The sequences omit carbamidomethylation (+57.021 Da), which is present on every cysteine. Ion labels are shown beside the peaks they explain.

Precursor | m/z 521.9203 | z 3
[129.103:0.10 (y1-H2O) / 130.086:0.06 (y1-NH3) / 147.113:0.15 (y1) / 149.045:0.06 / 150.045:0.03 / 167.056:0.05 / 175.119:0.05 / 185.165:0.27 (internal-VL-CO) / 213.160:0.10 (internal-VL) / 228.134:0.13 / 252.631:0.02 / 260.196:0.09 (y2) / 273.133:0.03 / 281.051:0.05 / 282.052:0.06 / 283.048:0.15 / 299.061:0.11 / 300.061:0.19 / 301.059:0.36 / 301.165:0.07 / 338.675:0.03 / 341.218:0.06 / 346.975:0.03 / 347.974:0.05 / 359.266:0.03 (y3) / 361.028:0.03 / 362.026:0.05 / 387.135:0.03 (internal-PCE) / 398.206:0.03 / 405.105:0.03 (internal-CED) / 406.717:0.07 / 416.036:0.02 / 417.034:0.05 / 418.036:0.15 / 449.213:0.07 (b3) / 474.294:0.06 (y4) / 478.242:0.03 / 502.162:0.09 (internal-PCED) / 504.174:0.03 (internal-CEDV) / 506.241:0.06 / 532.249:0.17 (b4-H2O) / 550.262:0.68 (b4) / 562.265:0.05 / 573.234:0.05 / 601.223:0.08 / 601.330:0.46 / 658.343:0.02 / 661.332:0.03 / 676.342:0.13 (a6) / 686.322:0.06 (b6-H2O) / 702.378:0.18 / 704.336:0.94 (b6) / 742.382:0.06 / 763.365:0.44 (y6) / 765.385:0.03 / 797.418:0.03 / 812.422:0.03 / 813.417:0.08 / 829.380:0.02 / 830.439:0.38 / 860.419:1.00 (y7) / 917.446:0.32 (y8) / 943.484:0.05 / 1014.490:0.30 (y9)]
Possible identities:
1) ERYTPGPCEDVLK	0.99
Precursor mass error: -0.5 ppm; Taxon: Trichoplusia ni

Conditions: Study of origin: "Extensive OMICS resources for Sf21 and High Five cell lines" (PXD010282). Species listed for the study: Spodoptera frugiperda and Trichoplusia ni. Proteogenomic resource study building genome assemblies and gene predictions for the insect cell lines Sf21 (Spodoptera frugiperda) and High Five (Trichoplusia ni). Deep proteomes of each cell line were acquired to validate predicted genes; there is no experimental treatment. The digestion used trypsin. Fragment m/z values are singly charged equivalents where a charge could be assigned, and as recorded otherwise.